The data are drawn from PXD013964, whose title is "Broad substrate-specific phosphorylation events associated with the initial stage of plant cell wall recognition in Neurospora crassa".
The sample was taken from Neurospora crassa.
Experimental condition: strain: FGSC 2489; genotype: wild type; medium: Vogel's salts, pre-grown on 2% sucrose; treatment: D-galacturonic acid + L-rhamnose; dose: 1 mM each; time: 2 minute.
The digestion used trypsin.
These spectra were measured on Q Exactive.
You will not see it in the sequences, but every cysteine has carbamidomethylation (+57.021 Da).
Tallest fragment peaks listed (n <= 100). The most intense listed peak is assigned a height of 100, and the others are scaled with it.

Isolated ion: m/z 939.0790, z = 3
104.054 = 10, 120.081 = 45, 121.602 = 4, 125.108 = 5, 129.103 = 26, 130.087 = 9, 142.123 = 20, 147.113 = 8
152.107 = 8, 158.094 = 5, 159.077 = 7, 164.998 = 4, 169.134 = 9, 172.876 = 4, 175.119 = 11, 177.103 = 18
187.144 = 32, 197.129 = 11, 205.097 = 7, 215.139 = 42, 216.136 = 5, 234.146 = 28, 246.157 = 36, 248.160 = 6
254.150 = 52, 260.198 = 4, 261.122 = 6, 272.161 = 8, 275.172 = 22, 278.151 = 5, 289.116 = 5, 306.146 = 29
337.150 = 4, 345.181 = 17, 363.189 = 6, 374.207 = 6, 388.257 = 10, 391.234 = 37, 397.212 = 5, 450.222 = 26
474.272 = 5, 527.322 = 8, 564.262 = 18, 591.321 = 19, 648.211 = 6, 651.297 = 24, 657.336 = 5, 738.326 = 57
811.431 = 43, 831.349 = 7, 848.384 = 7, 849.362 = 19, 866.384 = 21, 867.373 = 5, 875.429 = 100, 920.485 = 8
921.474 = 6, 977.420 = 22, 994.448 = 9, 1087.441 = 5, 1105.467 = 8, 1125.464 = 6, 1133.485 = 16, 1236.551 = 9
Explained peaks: y1+ (147.113), y2+ (234.146), y3+ (363.189), y4+ (450.222), y5+ (564.262), y6+ (651.297), y7+ (738.326), y8+ (866.384), y9+ (994.448), y11+ (1236.551), y21++ (1133.485), b2+ (215.139), b3+ (272.161), y1-H2O+ (129.103), y1-NH3+ (130.087), y2-H2O+ (216.136), y3-H2O+ (345.181), y8-H2O+ (848.384), y8-NH3+ (849.362), y9-NH3+ (977.420), y10-NH3+ (1105.467), b2-H2O+ (197.129), b3-H2O+ (254.150), a2+ (187.144), int(TG) (159.077), int(GF-CO) (177.103), int(GF) (205.097), int(SSN) (289.116), int(TGF) (306.146), M immonium (104.054), F immonium (120.081)
Leading candidate: LTGFMGGSQNKNDNDNQQQSSNSESK (secure)
PTMs: none
Calculated monoisotopic mass: 2814.2111 Da
Precursor mass error: +1.4 ppm
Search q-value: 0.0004
Order not fixed by the main ion series: L1-T2, F4-M5, G6-D15, N16-Q17